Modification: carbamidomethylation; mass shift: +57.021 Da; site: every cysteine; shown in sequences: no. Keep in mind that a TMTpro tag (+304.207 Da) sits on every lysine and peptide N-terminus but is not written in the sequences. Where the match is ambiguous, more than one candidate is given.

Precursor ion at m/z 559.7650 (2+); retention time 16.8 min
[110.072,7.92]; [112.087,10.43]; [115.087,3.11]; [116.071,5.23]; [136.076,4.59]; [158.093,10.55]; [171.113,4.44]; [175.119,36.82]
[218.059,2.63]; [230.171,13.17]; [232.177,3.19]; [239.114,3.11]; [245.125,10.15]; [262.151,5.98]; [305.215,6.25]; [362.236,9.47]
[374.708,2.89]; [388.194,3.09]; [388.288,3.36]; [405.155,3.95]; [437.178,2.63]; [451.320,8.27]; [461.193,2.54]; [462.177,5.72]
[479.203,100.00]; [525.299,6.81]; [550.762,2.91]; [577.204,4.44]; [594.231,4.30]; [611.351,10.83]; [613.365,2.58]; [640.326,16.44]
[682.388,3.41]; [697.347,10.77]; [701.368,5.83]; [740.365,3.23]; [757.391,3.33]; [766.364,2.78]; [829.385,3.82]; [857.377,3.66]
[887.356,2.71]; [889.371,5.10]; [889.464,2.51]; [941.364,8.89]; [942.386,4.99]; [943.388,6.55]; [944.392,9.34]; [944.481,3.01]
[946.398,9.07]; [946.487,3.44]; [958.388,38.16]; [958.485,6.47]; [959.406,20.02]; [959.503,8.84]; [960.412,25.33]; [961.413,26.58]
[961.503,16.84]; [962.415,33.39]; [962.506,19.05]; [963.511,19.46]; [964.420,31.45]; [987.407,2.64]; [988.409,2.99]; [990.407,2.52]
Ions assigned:
m/z 175.119: y_1 +R
m/z 262.151: y_2 +S
m/z 479.203: y_4 +GC
m/z 594.231: y_5 +N[+0.9840]
m/z 362.236: b_1 +G
m/z 525.299: b_2 +Y
m/z 640.326: b_3 +N[+0.9840]
m/z 697.347: b_4 +G
m/z 857.377: b_5 +C
m/z 158.093: y_1-NH3
m/z 245.125: y_2-NH3
m/z 405.155: y_3-NH3
m/z 461.193: y_4-H2O
m/z 462.177: y_4-NH3
m/z 577.204: y_5-NH3
m/z 829.385: a_5
m/z 550.762: p-H2O++
m/z 112.087: Imm-R-NH3
m/z 136.076: Imm-Y
m/z 305.215: whole tag
Leading candidate: GYN[+0.9840]GCSR
Match confidence: 99%
Modified residues: deamidation on N3
Bonds covered: 6 of 6
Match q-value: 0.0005
Measured neutral mass: 1117.515 Da

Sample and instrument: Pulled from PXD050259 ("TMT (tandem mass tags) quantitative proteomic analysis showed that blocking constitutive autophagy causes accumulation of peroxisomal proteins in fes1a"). Source species: Arabidopsis thaliana. Conditions of this sample: material: seedlings; medium: MS solid medium. The proteins were cleaved with trypsin. The instrument in this experiment was Q Exactive HF; ions were fragmented by HCD.